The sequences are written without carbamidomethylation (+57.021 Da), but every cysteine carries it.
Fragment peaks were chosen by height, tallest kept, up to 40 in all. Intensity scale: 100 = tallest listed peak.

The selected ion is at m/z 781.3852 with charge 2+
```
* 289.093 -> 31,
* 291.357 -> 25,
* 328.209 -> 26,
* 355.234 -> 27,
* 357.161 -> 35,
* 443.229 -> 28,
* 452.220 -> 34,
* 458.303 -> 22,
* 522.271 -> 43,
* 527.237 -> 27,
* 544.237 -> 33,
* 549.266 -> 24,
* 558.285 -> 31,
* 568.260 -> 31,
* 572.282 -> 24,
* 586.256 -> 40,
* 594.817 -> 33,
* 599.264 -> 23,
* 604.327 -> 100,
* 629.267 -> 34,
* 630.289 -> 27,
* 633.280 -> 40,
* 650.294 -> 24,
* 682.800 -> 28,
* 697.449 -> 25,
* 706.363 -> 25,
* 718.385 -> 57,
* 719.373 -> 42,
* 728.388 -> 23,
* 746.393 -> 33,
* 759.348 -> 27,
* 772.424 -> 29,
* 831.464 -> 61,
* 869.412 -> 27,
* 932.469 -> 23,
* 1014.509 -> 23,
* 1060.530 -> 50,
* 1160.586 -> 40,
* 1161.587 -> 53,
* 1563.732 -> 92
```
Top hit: AGCITNNLNENTLK
Match confidence: 90%
Could also be: none
Molecular formula: C63H108N20O24S
Precursor mass error: -0.5 ppm
Explained intensity: 27%
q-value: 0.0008
From protein: Uncharacterized protein C1105.01 (SPBC1105.01, Q9Y824)
Protein positions: 506-519
Neutral mass: 1560.756 Da
Stretches of unproven order: A1-C3, T5-N7, E10-K14
What each peak is: 289.093 is b3 | 572.282 is y10-NH3(2+) | 599.264 is b6-H2O | 604.327 is y5 | 718.385 is y6 | 831.464 is y7 | 1160.586 is y10 | 1161.587 is y10 iso1

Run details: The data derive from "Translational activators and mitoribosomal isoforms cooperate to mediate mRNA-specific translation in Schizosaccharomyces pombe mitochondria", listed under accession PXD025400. Sample organism: Schizosaccharomyces pombe 927. Conditions of this sample: material: mitochondria; extract: anti-cMyc immunoprecipitate. The peptides result from digestion with trypsin. Instrument of acquisition: timsTOF Pro.